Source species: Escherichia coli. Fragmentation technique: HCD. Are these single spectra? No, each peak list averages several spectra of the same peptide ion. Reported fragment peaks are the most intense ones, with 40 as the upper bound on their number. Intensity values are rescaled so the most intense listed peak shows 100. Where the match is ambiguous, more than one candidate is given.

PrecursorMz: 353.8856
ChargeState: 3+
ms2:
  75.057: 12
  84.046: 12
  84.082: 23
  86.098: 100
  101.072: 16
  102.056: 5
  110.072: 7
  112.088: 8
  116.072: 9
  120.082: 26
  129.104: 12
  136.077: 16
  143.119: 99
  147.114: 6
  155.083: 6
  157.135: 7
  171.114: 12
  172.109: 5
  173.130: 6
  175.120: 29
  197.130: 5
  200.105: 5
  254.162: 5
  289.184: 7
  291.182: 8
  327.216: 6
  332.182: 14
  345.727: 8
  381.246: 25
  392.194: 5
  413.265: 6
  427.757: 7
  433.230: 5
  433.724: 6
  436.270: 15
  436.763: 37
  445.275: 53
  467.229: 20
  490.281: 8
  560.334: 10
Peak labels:
  175.120 y1 +R
  289.184 y4^2 +FVR
  345.727 y5^2 +L
  381.246 y6^2 +A
  445.275 y7^2 +Q
  171.114 b2 +GI
  413.265 y3-NH3
  560.334 y4-NH3
  436.763 y7-NH3^2
  143.119 a2
  172.109 internal QA-CO
  200.105 internal QA
  84.046 Imm-Q-NH3
  86.098 Imm-L/I
  101.072 Imm-Q
  112.088 Imm-R-NH3
  120.082 Imm-F
Sequences that fit:
- GIQALFVRR, 0.99
Mods: none
Elemental formula: C48H82N16O11
Monoisotopic mass: 1058.6349 Da
Protein match: Glucose-6-phosphate 1-dehydrogenase (zwf, P0AC53)
Organism: Escherichia coli
Residues the ladder does not order: G1-I2, F6-R8